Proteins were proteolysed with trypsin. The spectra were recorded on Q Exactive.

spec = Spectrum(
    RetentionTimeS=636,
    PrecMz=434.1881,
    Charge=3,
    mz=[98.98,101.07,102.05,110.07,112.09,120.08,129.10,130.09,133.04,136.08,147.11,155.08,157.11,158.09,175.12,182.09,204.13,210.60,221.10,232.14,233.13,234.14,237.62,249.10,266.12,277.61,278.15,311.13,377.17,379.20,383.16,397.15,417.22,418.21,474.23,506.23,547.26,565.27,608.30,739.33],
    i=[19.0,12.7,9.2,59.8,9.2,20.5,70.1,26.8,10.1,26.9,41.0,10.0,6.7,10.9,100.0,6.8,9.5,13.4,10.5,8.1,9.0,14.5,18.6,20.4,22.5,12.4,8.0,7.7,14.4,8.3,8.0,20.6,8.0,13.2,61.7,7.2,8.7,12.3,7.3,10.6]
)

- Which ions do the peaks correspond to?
  175.12 [y1 +R], 377.17 [y3 +SD], 474.23 [y4 +P], 237.62 [y4 2+], 266.12 [b2 +HQ], 379.20 [b3 +L], 565.27 [b5 +EG], 157.11 [y1-H2O], 158.09 [y1-NH3], 249.10 [b2-NH3], 547.26 [b5-H2O], 101.07 [Imm-Q], 102.05 [Imm-E], 110.07 [Imm-H], 112.09 [Imm-R-NH3]

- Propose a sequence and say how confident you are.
  * HQLEGM(+15.99)DPSDR - 0.99

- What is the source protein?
  Uncharacterized protein (NITMOv2_0635, A0A0K2G7X3), residues 17 to 27.

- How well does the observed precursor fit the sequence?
  Since the calculated m/z is 434.1911, the error works out to -6.8 ppm.